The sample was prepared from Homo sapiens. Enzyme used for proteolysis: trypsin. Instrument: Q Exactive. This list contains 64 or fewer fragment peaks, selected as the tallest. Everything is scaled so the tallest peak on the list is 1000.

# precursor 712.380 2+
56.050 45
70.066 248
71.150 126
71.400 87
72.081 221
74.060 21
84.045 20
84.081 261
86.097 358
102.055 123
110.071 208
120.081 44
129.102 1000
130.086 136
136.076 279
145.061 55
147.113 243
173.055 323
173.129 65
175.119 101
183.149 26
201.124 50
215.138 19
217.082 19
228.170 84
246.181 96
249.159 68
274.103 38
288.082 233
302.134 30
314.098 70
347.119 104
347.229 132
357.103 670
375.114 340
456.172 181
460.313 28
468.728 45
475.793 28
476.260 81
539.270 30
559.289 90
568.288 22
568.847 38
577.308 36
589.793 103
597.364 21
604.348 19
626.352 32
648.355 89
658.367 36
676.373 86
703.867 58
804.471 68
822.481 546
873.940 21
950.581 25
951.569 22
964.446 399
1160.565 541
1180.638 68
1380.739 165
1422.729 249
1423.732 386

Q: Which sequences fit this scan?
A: (+43.01)-EDSVKPGAHLTVK (prob. 90%)

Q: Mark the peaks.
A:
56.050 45 none
70.066 248 Imm-P
71.150 126 none
71.400 87 none
72.081 221 Imm-V
74.060 21 Imm-T
84.045 20 Imm-E-H2O
84.081 261 Imm-K-NH3
86.097 358 Imm-L/I
102.055 123 Imm-E
110.071 208 Imm-H
120.081 44 none
129.102 1000 y1-H2O
130.086 136 y1-NH3
136.076 279 none
145.061 55 a1
147.113 243 y1
173.055 323 b1
173.129 65 TV-CO internal
175.119 101 none
183.149 26 none
201.124 50 TV internal
215.138 19 LT internal
217.082 19 none
228.170 84 y2-H2O
246.181 96 y2
249.159 68 none
274.103 38 none
288.082 233 b2
302.134 30 DSV internal
314.098 70 none
347.119 104 a3
347.229 132 y3
357.103 670 b3-H2O
375.114 340 b3
456.172 181 b4-H2O
460.313 28 y4
468.728 45 none
475.793 28 y9++
476.260 81 PGAHL internal
539.270 30 b10++
559.289 90 none
568.288 22 none
568.847 38 y11++
577.308 36 PGAHLT internal
589.793 103 b11++
597.364 21 none
604.348 19 none
626.352 32 y12++
648.355 89 none
658.367 36 none
676.373 86 none
703.867 58 precursor-NH3++
804.471 68 y8-H2O
822.481 546 y8
873.940 21 none
950.581 25 y9
951.569 22 none
964.446 399 b9
1160.565 541 b11-H2O
1180.638 68 none
1380.739 165 none
1422.729 249 none
1423.732 386 none